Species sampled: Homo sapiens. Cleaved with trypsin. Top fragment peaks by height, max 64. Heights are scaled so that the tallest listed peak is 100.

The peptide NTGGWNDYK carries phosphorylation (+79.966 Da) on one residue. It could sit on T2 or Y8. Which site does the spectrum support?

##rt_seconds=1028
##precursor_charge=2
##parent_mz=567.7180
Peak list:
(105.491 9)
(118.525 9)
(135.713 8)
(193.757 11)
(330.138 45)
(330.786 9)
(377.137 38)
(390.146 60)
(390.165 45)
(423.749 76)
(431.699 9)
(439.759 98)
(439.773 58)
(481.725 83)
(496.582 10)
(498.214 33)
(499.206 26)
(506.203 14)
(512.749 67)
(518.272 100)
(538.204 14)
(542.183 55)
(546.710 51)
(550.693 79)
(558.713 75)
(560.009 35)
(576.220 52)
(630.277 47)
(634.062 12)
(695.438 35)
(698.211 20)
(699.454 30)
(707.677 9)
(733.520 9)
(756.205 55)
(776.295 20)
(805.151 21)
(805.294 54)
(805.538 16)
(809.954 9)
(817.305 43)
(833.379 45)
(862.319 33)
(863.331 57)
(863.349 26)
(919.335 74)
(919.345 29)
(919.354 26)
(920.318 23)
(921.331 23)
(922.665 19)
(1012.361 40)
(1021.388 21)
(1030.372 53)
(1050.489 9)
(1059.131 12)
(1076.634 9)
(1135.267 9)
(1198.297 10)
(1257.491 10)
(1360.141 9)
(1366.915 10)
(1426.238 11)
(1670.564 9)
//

The fragment evidence, y2 at 390.146, y5 at 805.294 and y7 at 919.335, agrees with Y8 but not with T2. The modification sits at Y8, so the peptide is NTGGWNDY(+79.97)K.

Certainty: 99%
Ion assignments: y2 (390.146); y5 (805.294); y6 (862.319); y7 (919.335); b4 (330.138); b5-18 (498.214); parent-18^2 (558.713)